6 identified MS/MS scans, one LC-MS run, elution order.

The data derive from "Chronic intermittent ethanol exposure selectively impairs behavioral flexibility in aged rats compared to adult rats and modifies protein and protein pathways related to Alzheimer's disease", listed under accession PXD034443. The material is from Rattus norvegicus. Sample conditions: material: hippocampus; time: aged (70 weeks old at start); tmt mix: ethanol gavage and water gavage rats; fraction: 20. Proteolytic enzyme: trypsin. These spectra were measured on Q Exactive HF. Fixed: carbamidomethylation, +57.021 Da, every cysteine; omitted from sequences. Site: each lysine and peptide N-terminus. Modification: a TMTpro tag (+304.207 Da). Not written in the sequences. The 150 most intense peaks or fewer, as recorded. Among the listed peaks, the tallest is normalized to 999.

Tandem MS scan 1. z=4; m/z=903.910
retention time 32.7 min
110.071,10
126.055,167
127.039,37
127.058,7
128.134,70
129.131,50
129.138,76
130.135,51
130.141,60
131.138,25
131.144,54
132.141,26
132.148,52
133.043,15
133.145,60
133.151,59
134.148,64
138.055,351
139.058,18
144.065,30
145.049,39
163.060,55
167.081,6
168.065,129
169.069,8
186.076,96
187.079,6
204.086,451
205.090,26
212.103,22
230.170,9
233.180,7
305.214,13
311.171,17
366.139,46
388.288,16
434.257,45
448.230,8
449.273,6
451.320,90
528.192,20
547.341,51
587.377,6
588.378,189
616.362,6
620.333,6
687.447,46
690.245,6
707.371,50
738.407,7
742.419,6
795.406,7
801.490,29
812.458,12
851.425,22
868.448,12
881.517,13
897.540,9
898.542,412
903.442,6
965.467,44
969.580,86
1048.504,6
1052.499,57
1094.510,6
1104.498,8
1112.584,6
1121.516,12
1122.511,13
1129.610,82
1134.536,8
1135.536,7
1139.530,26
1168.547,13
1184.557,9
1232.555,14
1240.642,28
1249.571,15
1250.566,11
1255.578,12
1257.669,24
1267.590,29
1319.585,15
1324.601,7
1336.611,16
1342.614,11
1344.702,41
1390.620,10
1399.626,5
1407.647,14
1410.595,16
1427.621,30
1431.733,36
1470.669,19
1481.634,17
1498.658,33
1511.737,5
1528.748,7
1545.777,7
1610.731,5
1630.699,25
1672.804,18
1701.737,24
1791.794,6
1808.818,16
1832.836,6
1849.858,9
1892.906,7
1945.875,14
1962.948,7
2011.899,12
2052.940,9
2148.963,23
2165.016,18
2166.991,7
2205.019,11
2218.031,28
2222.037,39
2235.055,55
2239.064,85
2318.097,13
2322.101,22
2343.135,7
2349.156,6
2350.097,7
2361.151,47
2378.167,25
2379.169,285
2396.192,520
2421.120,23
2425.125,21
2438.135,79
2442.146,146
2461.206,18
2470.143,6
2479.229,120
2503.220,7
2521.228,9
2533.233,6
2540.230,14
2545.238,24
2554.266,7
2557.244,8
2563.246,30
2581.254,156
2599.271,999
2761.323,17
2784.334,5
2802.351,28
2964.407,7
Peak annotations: 451.320: y1 +K | 588.378: y2 +H | 687.447: y3 +V | 801.490: y4 +N | 898.542: y5 +P | 969.580: y6 +A | 1129.610: y7 +C | 1257.669: y8 +Q | 1344.702: y9 +S | 1431.733: y10 +S | 434.257: b1 +E | 547.341: b2 +I | 707.371: b3 +C | 851.425: b5 +SG | 965.467: b6 +N | 1052.499: b7 +S | 1139.530: b8 +S | 1267.590: b9 +Q | 1427.621: b10 +C | 1498.658: b11 +A | 1808.818: b14 +PNV | 1945.875: b15 +H | 881.517: y5-NH3 | 1240.642: y8-NH3 | 1672.804: y13-NH3 | 1121.516: b8-H2O | 1122.511: b8-NH3 | 1249.571: b9-H2O | 1410.595: b10-NH3 | 1481.634: b11-NH3 | 1399.626: a10 | 1470.669: a11 | 138.055: ox HexNAc fragment | 144.065: ox HexNAc fragment | 168.065: ox HexNAc-2H2O | 186.076: ox HexNAc-H2O | 204.086: ox HexNAc | 366.139: ox HexHexNAc | 528.192: ox Hex2HexNAc | 2396.192: Y0 | 2599.271: Y1 | 2802.351: Y2 | 212.103: internal PN | 311.171: internal PNV | 448.230: internal PNVH | 110.071: imm(H) | 133.043: imm(C(cam)) | 305.214: cleaved tag | 128.134: reporter ion | 129.131: reporter ion | 129.138: reporter ion | 130.135: reporter ion | 130.141: reporter ion | 131.138: reporter ion | 131.144: reporter ion | 132.141: reporter ion | 132.148: reporter ion | 133.145: reporter ion | 133.151: reporter ion | 134.148: reporter ion | 139.058: ox HexNAc fragment 13C | 169.069: ox HexNAc-2H2O 13C | 187.079: ox HexNAc-H2O 13C | 205.090: ox HexNAc 13C | 1250.566: b9-H2O 13C
Ranked matches:
* EICSGN[Glycan:HexNAc2Hex5]SSQCAPNVHK (0.90)
Bonds covered: 14 of 15 | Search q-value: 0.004

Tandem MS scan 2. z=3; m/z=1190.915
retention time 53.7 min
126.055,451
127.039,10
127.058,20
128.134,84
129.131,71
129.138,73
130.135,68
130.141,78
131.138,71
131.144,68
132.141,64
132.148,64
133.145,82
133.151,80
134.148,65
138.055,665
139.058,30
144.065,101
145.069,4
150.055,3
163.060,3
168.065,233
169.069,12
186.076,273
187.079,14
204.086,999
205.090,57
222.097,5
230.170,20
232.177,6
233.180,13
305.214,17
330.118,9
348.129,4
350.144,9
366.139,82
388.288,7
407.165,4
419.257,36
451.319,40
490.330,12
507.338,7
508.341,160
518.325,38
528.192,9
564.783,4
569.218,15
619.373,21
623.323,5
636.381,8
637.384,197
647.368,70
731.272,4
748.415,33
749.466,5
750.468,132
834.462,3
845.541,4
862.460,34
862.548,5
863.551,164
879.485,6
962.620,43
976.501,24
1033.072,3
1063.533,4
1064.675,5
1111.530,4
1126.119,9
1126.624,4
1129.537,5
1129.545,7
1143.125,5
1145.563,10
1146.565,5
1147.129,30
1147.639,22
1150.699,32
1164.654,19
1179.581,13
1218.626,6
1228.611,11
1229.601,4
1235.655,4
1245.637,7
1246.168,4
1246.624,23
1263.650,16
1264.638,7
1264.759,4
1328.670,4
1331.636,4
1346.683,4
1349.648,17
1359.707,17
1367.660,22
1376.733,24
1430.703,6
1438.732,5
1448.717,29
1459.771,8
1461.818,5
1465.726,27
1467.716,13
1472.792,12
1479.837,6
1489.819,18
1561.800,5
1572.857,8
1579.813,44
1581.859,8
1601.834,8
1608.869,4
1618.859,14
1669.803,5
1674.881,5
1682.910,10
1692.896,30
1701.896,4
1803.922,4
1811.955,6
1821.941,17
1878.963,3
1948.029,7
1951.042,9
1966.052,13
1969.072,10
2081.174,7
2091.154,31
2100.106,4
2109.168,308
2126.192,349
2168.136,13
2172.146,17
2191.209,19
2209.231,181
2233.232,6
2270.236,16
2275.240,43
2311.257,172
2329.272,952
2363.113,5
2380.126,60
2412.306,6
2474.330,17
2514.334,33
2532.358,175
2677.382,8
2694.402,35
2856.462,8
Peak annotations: 451.319: y1 +K | 508.341: y2 +G | 637.384: y3 +E | 750.468: y4 +I | 863.551: y5 +L | 962.620: y6 +V | 1150.699: y8 +ST | 419.257: b1 +N | 518.325: b2 +V | 647.368: b3 +E | 748.415: b4 +T | 862.460: b5 +N | 976.501: b6 +N | 1263.650: b9 +STV | 1376.733: b10 +L | 1489.819: b11 +I | 1618.859: b12 +E | 1246.624: b9-NH3 | 1359.707: b10-NH3 | 1472.792: b11-NH3 | 490.330: a2 | 619.373: a3 | 834.462: a5 | 1235.655: a9 | 1461.818: a11 | 138.055: ox HexNAc fragment | 144.065: ox HexNAc fragment | 168.065: ox HexNAc-2H2O | 186.076: ox HexNAc-H2O | 204.086: ox HexNAc | 366.139: ox HexHexNAc | 2126.192: Y0 | 2329.272: Y1 | 2532.358: Y2 | 2694.402: Y3 | 305.214: cleaved tag | 128.134: reporter ion | 129.131: reporter ion | 129.138: reporter ion | 130.135: reporter ion | 130.141: reporter ion | 131.138: reporter ion | 131.144: reporter ion | 132.141: reporter ion | 132.148: reporter ion | 133.145: reporter ion | 133.151: reporter ion | 134.148: reporter ion | 139.058: ox HexNAc fragment 13C | 145.069: ox HexNAc fragment 13C | 169.069: ox HexNAc-2H2O 13C | 187.079: ox HexNAc-H2O 13C | 205.090: ox HexNAc 13C
Ranked matches:
* NVETNNSTVLIEGK, glycosylated (about 1445 Da of glycan, composition uncertain) (0.90)

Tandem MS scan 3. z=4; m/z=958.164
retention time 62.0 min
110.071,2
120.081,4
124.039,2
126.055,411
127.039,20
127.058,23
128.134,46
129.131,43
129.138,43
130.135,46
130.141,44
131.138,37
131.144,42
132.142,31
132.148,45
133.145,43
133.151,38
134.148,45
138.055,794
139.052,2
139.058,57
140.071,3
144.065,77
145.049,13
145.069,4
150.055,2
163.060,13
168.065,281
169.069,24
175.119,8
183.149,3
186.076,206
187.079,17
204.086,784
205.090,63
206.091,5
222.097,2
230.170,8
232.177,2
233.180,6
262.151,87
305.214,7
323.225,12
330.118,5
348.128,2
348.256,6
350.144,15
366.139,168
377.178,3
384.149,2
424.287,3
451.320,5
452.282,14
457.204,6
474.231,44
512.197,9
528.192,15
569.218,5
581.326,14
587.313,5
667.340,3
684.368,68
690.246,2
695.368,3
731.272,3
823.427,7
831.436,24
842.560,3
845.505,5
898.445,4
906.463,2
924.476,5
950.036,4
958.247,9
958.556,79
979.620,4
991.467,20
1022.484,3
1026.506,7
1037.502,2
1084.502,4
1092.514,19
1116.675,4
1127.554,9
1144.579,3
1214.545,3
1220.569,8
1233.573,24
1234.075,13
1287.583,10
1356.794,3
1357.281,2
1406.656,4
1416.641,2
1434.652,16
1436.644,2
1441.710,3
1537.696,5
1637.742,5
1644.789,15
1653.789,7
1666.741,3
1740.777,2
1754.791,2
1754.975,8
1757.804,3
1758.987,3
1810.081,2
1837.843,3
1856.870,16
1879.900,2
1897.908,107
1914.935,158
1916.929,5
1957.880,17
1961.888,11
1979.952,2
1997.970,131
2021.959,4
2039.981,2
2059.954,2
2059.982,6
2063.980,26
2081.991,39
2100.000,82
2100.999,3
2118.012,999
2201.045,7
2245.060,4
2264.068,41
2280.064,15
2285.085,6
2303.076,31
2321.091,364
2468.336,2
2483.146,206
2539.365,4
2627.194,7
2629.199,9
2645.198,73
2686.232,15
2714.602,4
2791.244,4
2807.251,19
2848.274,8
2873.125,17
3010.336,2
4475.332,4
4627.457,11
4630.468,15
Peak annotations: 262.151: y2 +SR | 474.231: y4 +PD | 684.368: y6 +PL | 831.436: y7 +F | 991.467: y8 +C | 1092.514: y9 +T | 452.282: b1 +F | 581.326: b2 +E | 138.055: ox HexNAc fragment | 144.065: ox HexNAc fragment | 168.065: ox HexNAc-2H2O | 186.076: ox HexNAc-H2O | 204.086: ox HexNAc | 366.139: ox HexHexNAc | 528.192: ox Hex2HexNAc | 1914.935: Y0 | 2118.012: Y1 | 2264.068: Y1+Fuc | 2321.091: Y2 | 2483.146: Y3 | 2645.198: Y4 | 2807.251: Y5 | 305.214: cleaved tag | 128.134: reporter ion | 129.131: reporter ion | 129.138: reporter ion | 130.135: reporter ion | 130.141: reporter ion | 131.138: reporter ion | 131.144: reporter ion | 132.142: reporter ion | 132.148: reporter ion | 133.145: reporter ion | 133.151: reporter ion | 134.148: reporter ion | 139.058: ox HexNAc fragment 13C | 145.069: ox HexNAc fragment 13C | 169.069: ox HexNAc-2H2O 13C | 187.079: ox HexNAc-H2O 13C | 205.090: ox HexNAc 13C | 206.091: ox HexNAc 13C2
Ranked matches:
* FENQTCFPLPDSR, glycosylated (about 1915 Da of glycan, composition uncertain) (0.90)

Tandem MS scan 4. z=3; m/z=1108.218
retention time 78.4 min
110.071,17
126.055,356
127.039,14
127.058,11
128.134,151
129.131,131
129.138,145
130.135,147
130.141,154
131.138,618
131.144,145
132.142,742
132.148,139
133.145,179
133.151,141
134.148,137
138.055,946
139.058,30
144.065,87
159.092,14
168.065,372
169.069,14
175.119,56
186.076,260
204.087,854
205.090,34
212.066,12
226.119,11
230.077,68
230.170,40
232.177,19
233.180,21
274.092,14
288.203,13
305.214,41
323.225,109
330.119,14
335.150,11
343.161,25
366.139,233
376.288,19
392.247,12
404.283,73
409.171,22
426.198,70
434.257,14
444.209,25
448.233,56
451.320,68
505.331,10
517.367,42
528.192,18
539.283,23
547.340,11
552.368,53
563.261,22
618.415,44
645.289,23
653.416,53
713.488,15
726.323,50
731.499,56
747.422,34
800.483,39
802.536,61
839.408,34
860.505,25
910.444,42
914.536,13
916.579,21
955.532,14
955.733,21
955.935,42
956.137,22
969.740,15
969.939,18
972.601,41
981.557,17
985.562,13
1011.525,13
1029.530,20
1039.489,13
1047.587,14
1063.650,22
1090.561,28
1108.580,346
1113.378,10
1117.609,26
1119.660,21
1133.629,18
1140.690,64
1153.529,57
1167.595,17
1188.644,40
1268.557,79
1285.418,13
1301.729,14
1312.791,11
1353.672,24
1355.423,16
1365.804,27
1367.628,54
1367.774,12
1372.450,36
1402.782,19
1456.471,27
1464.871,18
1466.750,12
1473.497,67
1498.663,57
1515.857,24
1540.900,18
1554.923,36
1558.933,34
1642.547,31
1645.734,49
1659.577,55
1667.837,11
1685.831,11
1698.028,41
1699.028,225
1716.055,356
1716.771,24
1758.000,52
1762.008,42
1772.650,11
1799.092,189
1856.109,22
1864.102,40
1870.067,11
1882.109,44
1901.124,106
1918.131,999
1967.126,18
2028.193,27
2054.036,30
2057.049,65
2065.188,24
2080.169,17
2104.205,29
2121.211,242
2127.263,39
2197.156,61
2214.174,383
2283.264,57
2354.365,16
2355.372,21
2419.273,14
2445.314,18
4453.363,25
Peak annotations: 451.320: y1 +K | 552.368: y2 +T | 653.416: y3 +T | 800.483: y4 +F | 404.283: b1 +V | 517.367: b2 +L | 618.415: b3 +T | 731.499: b4 +L | 802.536: b5 +A | 916.579: b6 +N | 1063.650: b7 +F | 376.288: a1 | 138.055: ox HexNAc fragment | 144.065: ox HexNAc fragment | 168.065: ox HexNAc-2H2O | 186.076: ox HexNAc-H2O | 204.087: ox HexNAc | 366.139: ox HexHexNAc | 528.192: ox Hex2HexNAc | 1716.055: Y0 | 2065.188: Y1+Fuc | 305.214: cleaved tag | 128.134: reporter ion | 129.131: reporter ion | 129.138: reporter ion | 130.135: reporter ion | 130.141: reporter ion | 131.138: reporter ion | 131.144: reporter ion | 132.142: reporter ion | 132.148: reporter ion | 133.145: reporter ion | 133.151: reporter ion | 134.148: reporter ion | 139.058: ox HexNAc fragment 13C | 169.069: ox HexNAc-2H2O 13C | 205.090: ox HexNAc 13C
Ranked matches:
* VLTLAN[Glycan:HexNAc4Hex4Fuc1]FTTK (0.90)
Bonds covered: 9 of 9 | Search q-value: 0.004

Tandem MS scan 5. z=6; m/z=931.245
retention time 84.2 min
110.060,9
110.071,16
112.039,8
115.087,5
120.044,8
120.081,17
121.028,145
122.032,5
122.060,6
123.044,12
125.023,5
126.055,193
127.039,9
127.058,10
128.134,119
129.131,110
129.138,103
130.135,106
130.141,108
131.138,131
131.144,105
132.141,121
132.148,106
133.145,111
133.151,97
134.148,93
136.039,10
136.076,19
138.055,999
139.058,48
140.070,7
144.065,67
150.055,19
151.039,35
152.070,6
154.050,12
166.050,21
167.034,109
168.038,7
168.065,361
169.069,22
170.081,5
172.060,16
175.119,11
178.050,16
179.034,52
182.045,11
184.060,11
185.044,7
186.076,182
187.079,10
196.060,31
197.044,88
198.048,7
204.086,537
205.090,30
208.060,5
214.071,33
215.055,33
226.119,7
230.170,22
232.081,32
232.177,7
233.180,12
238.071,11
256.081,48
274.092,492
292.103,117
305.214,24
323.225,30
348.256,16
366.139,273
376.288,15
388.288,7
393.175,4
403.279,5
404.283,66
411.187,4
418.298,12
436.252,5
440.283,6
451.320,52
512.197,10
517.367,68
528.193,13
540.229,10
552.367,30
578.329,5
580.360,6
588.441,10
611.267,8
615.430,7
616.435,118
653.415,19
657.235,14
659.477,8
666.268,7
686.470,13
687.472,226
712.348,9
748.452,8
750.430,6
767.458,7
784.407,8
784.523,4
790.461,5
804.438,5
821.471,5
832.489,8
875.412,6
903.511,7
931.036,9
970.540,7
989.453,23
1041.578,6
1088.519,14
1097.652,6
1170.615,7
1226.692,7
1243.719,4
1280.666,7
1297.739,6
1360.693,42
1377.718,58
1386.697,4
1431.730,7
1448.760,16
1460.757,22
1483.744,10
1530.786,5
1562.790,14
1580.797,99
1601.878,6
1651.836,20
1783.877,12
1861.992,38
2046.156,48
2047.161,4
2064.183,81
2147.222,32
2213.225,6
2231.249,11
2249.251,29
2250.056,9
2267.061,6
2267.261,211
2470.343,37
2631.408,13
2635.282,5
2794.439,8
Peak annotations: 451.320: y1 +K | 552.367: y2 +T | 653.415: y3 +T | 1377.718: y10 | 1448.760: y11 +A | 404.283: b1 +V | 517.367: b2 +L | 616.435: b3 +V | 687.472: b4 +A | 1360.693: y10-NH3 | 376.288: a1 | 659.477: a4 | 138.055: ox HexNAc fragment | 144.065: ox HexNAc fragment | 168.065: ox HexNAc-2H2O | 186.076: ox HexNAc-H2O | 204.086: ox HexNAc | 274.092: ox NeuAc-H2O | 292.103: ox NeuAc | 366.139: ox HexHexNAc | 512.197: ox HexHexNAcFuc | 528.193: ox Hex2HexNAc | 657.235: ox HexHexNAcNeuAc | 2064.183: Y0 | 2267.261: Y1 | 2470.343: Y2 | 411.187: internal PPSE | 540.229: internal PPSEE | 611.267: internal PPSEEA | 305.214: cleaved tag | 128.134: reporter ion | 129.131: reporter ion | 129.138: reporter ion | 130.135: reporter ion | 130.141: reporter ion | 131.138: reporter ion | 131.144: reporter ion | 132.141: reporter ion | 132.148: reporter ion | 133.145: reporter ion | 133.151: reporter ion | 134.148: reporter ion | 139.058: ox HexNAc fragment 13C | 169.069: ox HexNAc-2H2O 13C | 187.079: ox HexNAc-H2O 13C | 205.090: ox HexNAc 13C
Ranked matches:
* VLVAPPSEEANTTK carrying about 3518 Da of N-glycan of unsettled composition (0.90)

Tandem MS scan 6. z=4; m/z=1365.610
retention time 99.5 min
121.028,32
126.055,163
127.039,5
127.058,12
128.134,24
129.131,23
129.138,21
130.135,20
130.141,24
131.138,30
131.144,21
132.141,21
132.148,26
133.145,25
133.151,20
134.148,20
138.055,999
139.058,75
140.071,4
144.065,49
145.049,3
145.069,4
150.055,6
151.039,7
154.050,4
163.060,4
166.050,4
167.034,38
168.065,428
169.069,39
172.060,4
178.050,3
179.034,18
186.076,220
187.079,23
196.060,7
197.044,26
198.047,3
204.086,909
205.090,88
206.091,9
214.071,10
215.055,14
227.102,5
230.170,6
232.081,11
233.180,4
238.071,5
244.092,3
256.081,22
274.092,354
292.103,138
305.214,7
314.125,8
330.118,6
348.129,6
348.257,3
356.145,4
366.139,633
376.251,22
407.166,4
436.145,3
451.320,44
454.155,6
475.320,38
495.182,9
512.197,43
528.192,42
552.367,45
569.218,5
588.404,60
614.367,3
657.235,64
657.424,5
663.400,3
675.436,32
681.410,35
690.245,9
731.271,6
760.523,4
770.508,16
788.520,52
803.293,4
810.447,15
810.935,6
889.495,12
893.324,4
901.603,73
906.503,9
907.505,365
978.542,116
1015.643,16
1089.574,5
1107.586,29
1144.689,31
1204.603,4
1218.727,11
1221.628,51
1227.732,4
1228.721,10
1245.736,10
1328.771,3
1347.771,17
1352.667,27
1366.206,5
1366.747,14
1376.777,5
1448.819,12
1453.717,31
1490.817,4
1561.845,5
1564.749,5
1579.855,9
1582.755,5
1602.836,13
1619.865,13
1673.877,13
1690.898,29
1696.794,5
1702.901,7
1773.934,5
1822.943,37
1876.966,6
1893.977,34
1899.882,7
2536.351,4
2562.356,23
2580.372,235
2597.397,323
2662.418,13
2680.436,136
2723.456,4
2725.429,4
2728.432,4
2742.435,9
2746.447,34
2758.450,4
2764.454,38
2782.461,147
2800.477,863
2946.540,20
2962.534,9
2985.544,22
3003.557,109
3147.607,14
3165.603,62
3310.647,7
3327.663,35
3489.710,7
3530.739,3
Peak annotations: 451.320: y1 +K | 552.367: y2 +T | 681.410: y3 +E | 810.447: y4 +E | 907.505: y5 +P | 978.542: y6 +A | 1107.586: y7 +E | 1221.628: y8 +N | 1352.667: y9 +M | 1453.717: y10 +T | 376.251: b1 +A | 475.320: b2 +V | 588.404: b3 +I | 675.436: b4 +S | 788.520: b5 +L | 901.603: b6 +L | 1015.643: b7 +N | 1144.689: b8 +E | 1245.736: b9 +T | 1619.865: b12 +MNE | 1690.898: b13 +A | 663.400: y3-H2O | 889.495: y5-H2O | 770.508: b5-H2O | 1602.836: b12-NH3 | 1673.877: b13-NH3 | 760.523: a5 | 138.055: ox HexNAc fragment | 144.065: ox HexNAc fragment | 168.065: ox HexNAc-2H2O | 186.076: ox HexNAc-H2O | 204.086: ox HexNAc | 274.092: ox NeuAc-H2O | 292.103: ox NeuAc | 366.139: ox HexHexNAc | 512.197: ox HexHexNAcFuc | 528.192: ox Hex2HexNAc | 657.235: ox HexHexNAcNeuAc | 2597.397: Y0 | 2800.477: Y1 | 2946.540: Y1+Fuc | 3003.557: Y2 | 3165.603: Y3 | 3327.663: Y4 | 227.102: internal PE | 244.092: internal NE | 356.145: internal PEE | 305.214: cleaved tag | 128.134: reporter ion | 129.131: reporter ion | 129.138: reporter ion | 130.135: reporter ion | 130.141: reporter ion | 131.138: reporter ion | 131.144: reporter ion | 132.141: reporter ion | 132.148: reporter ion | 133.145: reporter ion | 133.151: reporter ion | 134.148: reporter ion | 139.058: ox HexNAc fragment 13C | 145.069: ox HexNAc fragment 13C | 169.069: ox HexNAc-2H2O 13C | 187.079: ox HexNAc-H2O 13C | 205.090: ox HexNAc 13C | 206.091: ox HexNAc 13C2
Ranked matches:
* AVISLLNETMNEAPEETK carrying about 2862 Da of N-glycan of unsettled composition (0.90)